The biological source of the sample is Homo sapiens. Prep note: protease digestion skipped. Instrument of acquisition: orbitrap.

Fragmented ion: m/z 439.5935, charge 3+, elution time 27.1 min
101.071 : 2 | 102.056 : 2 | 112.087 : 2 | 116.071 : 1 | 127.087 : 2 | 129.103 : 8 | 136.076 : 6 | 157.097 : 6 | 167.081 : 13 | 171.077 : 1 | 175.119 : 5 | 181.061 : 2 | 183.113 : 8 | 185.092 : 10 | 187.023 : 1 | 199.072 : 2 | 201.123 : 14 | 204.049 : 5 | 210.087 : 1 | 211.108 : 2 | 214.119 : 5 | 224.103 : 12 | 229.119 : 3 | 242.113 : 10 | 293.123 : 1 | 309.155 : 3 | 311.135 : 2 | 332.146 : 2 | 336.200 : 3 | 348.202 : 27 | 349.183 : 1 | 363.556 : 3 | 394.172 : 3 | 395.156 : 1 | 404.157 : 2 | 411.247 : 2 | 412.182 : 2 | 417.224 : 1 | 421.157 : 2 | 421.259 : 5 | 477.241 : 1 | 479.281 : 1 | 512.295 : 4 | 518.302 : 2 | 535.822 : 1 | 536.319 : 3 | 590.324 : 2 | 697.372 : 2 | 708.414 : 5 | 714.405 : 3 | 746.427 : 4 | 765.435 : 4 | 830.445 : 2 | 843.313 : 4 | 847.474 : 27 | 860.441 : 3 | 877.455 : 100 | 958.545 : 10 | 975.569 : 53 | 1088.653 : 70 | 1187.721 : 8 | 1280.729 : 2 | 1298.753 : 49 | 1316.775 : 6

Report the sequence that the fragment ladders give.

The precursor at m/z 439.5935 with charge 3+ has a neutral mass of 1315.759 Da.

Take water plus a proton (19.018) as the start and read the y series from the C-terminus:
y1 175.119: +156.101 = R
y3 349.183: +174.064 = possibly A + C, or S + S
y4 477.241: +128.058 = Q
y5 590.324: +113.083 = L/I
y6 746.427: +156.103 = R
y7 847.474: +101.047 = T
y8 975.569: +128.095 = K
y9 1088.653: +113.084 = L/I
y10 1187.721: +99.068 = V
Spacing between the final y ion and MH+: 129.04 = E

Result: EVLKTRLQ<174.064>R, incomplete where a mass is shown. Any L could be I.

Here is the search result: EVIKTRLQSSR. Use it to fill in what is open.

SS weighs 174.064, for the gap of 174.064.
Its calculated mass is 1315.757 Da, and the precursor gives 1315.759.

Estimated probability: 99%
Matched peaks: imm. Q 101.071, a1 102.056, imm. R-NH3 112.087, y1 175.119, a2 201.123, b2-H2O 211.108, b2 229.119, y3 349.183, y9 3+ 363.556, y4 477.241, y8-H2O 2+ 479.281, y9-H2O 2+ 535.822, y9-NH3 2+ 536.319, y5 590.324, y6 746.427, y7-NH3 830.445, y7 847.474, y8-NH3 958.545, y8 975.569, y9 1088.653, y10 1187.721